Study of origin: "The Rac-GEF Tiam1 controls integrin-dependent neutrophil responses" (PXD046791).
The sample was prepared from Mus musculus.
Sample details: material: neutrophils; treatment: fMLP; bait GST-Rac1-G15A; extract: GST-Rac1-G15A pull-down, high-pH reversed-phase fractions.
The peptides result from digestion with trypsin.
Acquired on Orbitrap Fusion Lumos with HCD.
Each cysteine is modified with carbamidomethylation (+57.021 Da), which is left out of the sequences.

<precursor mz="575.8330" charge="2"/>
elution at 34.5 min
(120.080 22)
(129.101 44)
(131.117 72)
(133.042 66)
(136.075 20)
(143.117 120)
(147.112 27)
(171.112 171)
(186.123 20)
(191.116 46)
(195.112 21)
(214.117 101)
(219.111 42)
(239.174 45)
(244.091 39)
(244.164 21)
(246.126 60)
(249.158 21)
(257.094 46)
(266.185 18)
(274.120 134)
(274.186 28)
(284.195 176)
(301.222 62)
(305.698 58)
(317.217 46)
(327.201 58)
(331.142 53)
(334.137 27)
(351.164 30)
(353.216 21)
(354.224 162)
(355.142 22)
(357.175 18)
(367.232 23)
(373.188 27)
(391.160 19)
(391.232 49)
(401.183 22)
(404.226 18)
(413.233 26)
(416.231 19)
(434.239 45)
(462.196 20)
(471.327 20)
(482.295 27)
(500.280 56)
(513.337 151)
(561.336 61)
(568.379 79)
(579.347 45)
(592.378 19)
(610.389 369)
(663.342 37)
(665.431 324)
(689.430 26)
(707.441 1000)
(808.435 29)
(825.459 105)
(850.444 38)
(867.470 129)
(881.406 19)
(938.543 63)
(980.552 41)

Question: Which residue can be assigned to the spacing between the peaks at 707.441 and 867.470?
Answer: The spacing comes out at 160.029. That corresponds to cysteine (C) with carbamidomethylation, residue mass 160.031.

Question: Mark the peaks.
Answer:
  147.112 y1
  317.217 y2
  513.337 y4
  610.389 y5
  305.698 y5++
  707.441 y6
  354.224 y6++
  867.470 y7
  434.239 y7++
  980.552 y8
  171.112 b2
  284.195 b3
  129.101 y1-H2O
  850.444 y7-NH3
  266.185 b3-H2O
  143.117 a2
  195.112 int(PP)
  246.126 int(LC-CO)
  274.120 int(LC)
  355.142 int(CPP)
  367.232 int(PVK(+42.01))
  373.188 int(VLC)
  391.232 int(PPPV)
  561.336 int(PPPVK(+42.01))
  133.042 immonium C(cam)

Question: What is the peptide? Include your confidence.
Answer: AVLCPPPVK(+42.01)K 90%

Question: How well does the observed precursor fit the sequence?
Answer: The calculated value is m/z 575.8363, and the resulting error is -5.7 ppm.